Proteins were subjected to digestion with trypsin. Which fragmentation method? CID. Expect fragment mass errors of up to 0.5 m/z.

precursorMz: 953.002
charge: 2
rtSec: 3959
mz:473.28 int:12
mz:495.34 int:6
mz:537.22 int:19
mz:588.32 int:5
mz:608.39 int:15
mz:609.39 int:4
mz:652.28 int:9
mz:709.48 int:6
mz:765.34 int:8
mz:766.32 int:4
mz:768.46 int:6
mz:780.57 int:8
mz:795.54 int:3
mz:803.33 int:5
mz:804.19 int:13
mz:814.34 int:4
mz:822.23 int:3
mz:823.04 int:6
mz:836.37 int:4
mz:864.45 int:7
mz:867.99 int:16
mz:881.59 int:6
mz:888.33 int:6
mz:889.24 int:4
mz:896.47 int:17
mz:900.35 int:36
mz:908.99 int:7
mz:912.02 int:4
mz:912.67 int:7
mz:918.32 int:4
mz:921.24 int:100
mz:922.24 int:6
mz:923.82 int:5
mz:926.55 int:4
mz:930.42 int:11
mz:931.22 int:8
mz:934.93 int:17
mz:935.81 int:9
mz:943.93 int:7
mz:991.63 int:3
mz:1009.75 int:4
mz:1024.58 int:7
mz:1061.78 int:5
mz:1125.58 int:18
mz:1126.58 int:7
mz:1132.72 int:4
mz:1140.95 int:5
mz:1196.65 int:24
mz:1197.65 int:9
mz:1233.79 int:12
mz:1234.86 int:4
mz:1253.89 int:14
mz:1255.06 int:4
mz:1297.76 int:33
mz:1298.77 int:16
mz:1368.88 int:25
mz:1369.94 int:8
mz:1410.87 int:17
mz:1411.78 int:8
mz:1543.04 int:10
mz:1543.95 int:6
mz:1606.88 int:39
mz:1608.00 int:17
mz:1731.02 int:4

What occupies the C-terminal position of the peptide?
R = arginine.

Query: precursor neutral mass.
1903.989 Da. Working: subtract the proton mass 1.00728 from the m/z, then multiply by 2.

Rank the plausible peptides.
LGKPVITATQMLDSM(ox)QR [confident]

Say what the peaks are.
495.34 is b5+ | 537.22 is y4+ | 608.39 is b6+ | 609.39 is b6+ iso1 | 652.28 is y5+ | 709.48 is b7+ | 765.34 is y6+ | 766.32 is y6+ iso1 | 780.57 is b8+ | 804.19 is y14++ | 864.45 is b9-NH3+ | 867.99 is y15++ | 881.59 is b9+ | 896.47 is y7+ | 991.63 is b10-H2O+ | 1009.75 is b10+ | 1024.58 is y8+ | 1125.58 is y9+ | 1126.58 is y9+ iso1 | 1140.95 is b11+ | 1196.65 is y10+ | 1197.65 is y10+ iso1 | 1253.89 is b12+ | 1255.06 is b12+ iso1 | 1297.76 is y11+ | 1298.77 is y11+ iso1 | 1368.88 is b13+ | 1369.94 is b13+ iso1 | 1410.87 is y12+ | 1411.78 is y12+ iso1 | 1606.88 is y14+ | 1608.00 is y14+ iso1 | 1731.02 is b16+

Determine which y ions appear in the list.
y4, y5, y6, y7, y8, y9, y10, y11, y12, y14 and y15.